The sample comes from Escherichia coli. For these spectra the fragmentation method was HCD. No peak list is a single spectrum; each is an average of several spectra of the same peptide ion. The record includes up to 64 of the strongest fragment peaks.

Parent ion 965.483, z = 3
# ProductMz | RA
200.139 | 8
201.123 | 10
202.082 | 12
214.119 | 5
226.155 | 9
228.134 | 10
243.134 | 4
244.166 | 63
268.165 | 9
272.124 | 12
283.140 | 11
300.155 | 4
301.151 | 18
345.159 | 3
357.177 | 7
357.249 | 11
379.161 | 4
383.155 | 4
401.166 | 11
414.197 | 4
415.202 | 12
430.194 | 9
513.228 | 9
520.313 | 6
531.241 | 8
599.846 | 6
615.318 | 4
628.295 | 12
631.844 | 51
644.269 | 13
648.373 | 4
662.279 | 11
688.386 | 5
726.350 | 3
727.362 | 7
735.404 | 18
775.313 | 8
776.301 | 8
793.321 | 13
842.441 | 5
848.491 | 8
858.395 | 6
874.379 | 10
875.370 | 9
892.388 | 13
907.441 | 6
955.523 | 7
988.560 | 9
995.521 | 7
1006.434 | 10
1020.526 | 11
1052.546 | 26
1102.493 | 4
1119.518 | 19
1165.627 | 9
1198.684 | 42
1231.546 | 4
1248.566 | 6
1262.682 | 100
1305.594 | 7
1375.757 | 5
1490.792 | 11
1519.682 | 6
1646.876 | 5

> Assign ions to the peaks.
y2 = 244.166 | y3 = 357.249 | y4 = 520.313 | y5 = 648.373 | y6 = 735.404 | y7 = 848.491 | y8 = 995.521 | y9 = 1052.546 | y10 = 1165.627 | y11 = 1262.682 | y11^2 = 631.844 | y12 = 1375.757 | y12^2 = 688.386 | y13 = 1490.792 | y15 = 1646.876 | b2 = 202.082 | b3 = 301.151 | b4 = 430.194 | b5 = 531.241 | b6 = 662.279 | b7 = 793.321 | b8 = 892.388 | b9 = 1006.434 | b10 = 1119.518 | b11 = 1248.566 | b14 = 1519.682 | y2-H2O = 226.155 | y11-CH4SO = 1198.684 | y11-CH4SO^2 = 599.846 | b3-H2O = 283.140 | b5-H2O = 513.228 | b6-H2O = 644.269 | b7-H2O = 775.313 | b7-NH3 = 776.301 | b8-H2O = 874.379 | b8-NH3 = 875.370 | b10-NH3 = 1102.493 | internal-NL-CO = 200.139 | internal-IS = 201.123 | internal-VN = 214.119 | internal-NL = 228.134 | internal-LE = 243.134 | internal-PLG = 268.165 | internal-GVD = 272.124 | internal-LEG = 300.155 | internal-MVN = 345.159 | internal-NLE = 357.177 | internal-SQY = 379.161 | internal-EGVD = 401.166 | internal-NLEG = 414.197 | internal-PLGM(ox) = 415.202 | internal-PLGM(ox)IS = 615.318

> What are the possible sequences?
NSVETMMVNLEGVDIPLGM(ox)ISQYLPK (99%)

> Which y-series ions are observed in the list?
y2, y3, y4, y5, y6, y7, y8, y9, y10, y11, y12, y13 and y15.

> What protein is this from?
D-tagatose-1,6-bisphosphate aldolase subunit GatZ (gatZ, P0C8J8), residues 360 to 385.

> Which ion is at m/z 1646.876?
Peak at m/z 1646.876, assigned y15: the last 15 residues (GVDIPLGMISQYLPK), charge 1+.

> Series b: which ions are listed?
b2, b3, b4, b5, b6, b7, b8, b9, b10, b11 and b14.